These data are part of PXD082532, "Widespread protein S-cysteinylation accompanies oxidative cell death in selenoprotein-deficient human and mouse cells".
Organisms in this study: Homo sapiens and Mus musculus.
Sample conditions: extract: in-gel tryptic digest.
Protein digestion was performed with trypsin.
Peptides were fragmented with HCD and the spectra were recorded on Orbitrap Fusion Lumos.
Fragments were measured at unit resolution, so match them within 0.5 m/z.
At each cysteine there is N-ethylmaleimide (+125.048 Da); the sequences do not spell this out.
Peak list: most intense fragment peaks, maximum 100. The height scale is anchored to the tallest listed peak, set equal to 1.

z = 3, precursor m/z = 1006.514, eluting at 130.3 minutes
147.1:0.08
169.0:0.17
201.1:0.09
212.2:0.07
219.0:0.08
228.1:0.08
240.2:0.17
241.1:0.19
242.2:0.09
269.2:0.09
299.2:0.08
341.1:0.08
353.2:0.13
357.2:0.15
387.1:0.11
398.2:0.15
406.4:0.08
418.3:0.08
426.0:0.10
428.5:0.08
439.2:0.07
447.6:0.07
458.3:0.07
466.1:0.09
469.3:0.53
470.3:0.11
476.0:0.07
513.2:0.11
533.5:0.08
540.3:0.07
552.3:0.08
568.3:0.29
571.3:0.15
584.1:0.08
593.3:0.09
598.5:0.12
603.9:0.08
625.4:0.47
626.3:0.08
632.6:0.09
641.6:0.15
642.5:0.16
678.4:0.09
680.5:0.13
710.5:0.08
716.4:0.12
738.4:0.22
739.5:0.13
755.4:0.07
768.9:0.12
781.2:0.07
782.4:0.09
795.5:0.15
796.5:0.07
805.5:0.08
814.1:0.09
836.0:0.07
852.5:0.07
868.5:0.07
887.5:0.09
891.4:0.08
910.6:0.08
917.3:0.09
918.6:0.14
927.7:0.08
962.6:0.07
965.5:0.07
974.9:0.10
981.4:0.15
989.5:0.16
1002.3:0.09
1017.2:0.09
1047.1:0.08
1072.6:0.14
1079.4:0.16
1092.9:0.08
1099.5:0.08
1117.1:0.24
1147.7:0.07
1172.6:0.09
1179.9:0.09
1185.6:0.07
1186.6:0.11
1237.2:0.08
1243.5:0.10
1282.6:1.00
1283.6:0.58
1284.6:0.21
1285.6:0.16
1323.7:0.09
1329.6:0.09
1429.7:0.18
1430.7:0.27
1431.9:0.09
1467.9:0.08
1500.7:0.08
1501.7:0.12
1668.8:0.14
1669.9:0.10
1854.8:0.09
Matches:
- (ac)-ILEAVGLQDIAPSPAAFPNFEDSTLFGR | 90%
PTMs: acetylation on the N-terminus; Chemical formula: C138H209N33O43; Calculated monoisotopic mass: 3016.5182 Da; Share of listed intensity explained: 39%; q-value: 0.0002; Protein match: SURP and G-patch domain-containing protein 2 (SUGP2, Q8IX01); Taxon: Homo sapiens; Neutral mass: 3016.520 Da; Stretches of unproven order: I1-L2, Q8-I10, A11-S13, P14-A15, N19-E21, T24-R28
Assignments:
ion	m/z
y11	1282.6
y11 13C	1283.6
b4	469.3
b6	625.4
b5	568.3
b7	738.4
y12	1429.7
y7	795.5
b3	398.2
y15	1668.8
b7 13C	739.5
y6	680.5
b4 13C	470.3
y15 13C	1669.9
b2	269.2
b18²⁺	917.3
y5	593.3
b6 13C	626.3
y13	1500.7
y18²⁺	962.6
y10	1185.6
y7 13C	796.5
a5	540.3
b17²⁺	868.5
b11-H2O	1147.7